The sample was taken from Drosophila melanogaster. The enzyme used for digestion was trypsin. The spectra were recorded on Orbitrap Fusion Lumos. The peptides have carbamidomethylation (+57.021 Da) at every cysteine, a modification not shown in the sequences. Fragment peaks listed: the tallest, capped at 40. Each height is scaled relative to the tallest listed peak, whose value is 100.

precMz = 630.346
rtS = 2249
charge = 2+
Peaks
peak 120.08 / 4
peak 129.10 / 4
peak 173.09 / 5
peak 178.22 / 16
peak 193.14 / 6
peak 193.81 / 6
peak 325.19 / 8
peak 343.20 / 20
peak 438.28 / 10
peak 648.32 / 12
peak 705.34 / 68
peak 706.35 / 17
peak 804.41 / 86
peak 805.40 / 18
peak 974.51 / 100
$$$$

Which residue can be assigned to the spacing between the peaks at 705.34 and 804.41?
gap=99.07; residue=valine (V); residue mass=99.07

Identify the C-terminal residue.
K, lysine.

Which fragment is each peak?
648.32 y6 | 705.34 y7 | 804.41 y8 | 974.51 y10 | 173.09 b2 | 343.20 b4 | 129.10 y1-H2O | 325.19 b4-H2O

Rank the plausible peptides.
ATIGIVGGSDLEK - firm, 99%

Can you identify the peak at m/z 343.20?
The peak at m/z 343.20 comes from b4, that is, the first 4 residues (ATIG), charge 1+.

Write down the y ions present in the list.
y6, y7, y8 and y10.

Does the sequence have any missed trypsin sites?
The peptide contains none.